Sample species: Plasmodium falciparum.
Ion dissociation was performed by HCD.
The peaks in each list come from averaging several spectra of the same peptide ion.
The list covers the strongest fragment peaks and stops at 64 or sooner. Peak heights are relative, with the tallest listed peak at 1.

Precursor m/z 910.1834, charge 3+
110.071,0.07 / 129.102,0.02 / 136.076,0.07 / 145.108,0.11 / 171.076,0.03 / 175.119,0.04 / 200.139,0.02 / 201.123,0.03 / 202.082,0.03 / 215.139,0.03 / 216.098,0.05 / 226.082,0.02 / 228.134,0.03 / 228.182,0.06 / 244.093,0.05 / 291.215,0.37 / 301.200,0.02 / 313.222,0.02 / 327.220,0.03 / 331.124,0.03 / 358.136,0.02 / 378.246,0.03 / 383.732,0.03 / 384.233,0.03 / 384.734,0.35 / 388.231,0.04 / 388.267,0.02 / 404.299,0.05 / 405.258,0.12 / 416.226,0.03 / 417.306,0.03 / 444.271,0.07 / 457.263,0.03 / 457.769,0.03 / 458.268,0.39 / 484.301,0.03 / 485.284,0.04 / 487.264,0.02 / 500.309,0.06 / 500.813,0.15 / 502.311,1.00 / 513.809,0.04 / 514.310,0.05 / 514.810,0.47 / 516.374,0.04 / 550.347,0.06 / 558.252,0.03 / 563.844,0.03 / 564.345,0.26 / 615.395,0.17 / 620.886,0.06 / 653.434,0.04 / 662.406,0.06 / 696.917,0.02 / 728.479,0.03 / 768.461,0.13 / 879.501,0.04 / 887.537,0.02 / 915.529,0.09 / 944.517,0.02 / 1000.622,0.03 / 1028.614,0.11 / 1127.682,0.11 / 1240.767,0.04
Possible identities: {"[+144.1021]-K[+144.1021]VHDFLVLTSQSNENLLPNK[+144.1021]": 0.99}
Modifications: an iTRAQ 4-plex tag on the N-terminus, an iTRAQ 4-plex tag on K1 and an iTRAQ 4-plex tag on K20; Calculated monoisotopic mass: 2727.5285 Da; Cleavages seen: 14 of 19; From protein: High molecular weight rhoptry protein 2 (RhopH2, C0H571); Protein positions: 169-188; Residues the ladder does not order: T9-N13, E14-N15
Ions assigned: 502.31 (y3), 514.81 (b6^2), 458.27 (b5^2), 291.22 (y1), 384.73 (b4^2), 564.35 (b7^2), 615.40 (y4), 768.46 (b4), 405.26 (y2), 1028.61 (b6), 145.11 (intact tag), 1127.68 (b7), 915.53 (b5), 110.07 (immonium H), 620.89 (b8^2), 662.41 (b9-18^2), 244.09 (internal NE), 216.10 (internal SQ), 1240.77 (b8), 879.50 (b13^2), 653.43 (b3), 485.28 (y3-17), 388.23 (y2-17), 516.37 (b2), 228.13 (internal NL), 215.14 (internal LT), 728.48 (y5), 417.31 (b1), 202.08 (internal SN), 1000.62 (a6), 484.30 (y3-18), 327.22 (b3^2), 331.12 (internal SNE), 887.54 (a5), 226.08 (internal NE-18), 358.14 (internal NEN), 200.14 (internal NL-28)